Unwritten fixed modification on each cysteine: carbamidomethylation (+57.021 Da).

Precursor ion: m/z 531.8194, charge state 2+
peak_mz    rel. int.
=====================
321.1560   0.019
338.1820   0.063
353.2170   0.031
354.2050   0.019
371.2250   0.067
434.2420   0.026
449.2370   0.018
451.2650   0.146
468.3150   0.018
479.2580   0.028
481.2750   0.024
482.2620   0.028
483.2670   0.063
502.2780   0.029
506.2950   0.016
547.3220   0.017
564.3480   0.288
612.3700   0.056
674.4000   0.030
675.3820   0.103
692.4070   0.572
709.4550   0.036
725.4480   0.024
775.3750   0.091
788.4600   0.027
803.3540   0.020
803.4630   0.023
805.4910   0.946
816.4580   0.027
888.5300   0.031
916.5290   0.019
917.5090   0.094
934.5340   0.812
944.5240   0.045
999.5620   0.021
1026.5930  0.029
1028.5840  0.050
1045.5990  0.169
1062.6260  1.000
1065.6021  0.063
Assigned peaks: y2-NH3 (321.1560), y2 (338.1820), b3-H2O (353.2170), b3-NH3 (354.2050), b3 (371.2250), y3-NH3 (434.2420), y3 (451.2650), int. LQIL (468.3150), b4-H2O (481.2750), b4-NH3 (482.2620), y4-NH3 (547.3220), y4 (564.3480), b5 (612.3700), y5-NH3 (675.3820), y5 (692.4070), b6 (725.4480), y6-NH3 (788.4600), y6 (805.4910), y7-H2O (916.5290), y7-NH3 (917.5090), y7 (934.5340), prec (1062.6260)
Proposed sequence: KELQILYR
Confidence: confident
PTMs: none
Formula: C49H83N13O13
Share of listed intensity explained: 85%
Backbone bonds with an ion: 6 of 7
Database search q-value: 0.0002
Source protein: Kv channel-interacting protein 4 (Kcnip4, Q6PHZ8)
Location: 85-92
Taxon: Mus musculus
Order not shown by the fragments: Y7-R8

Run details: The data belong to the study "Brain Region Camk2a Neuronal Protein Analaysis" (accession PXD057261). This one is from Mus musculus. Conditions of this sample: extract: BONCAT-labelled protein enrichment (DBCO beads). Digested with trypsin. Acquired on timsTOF Pro.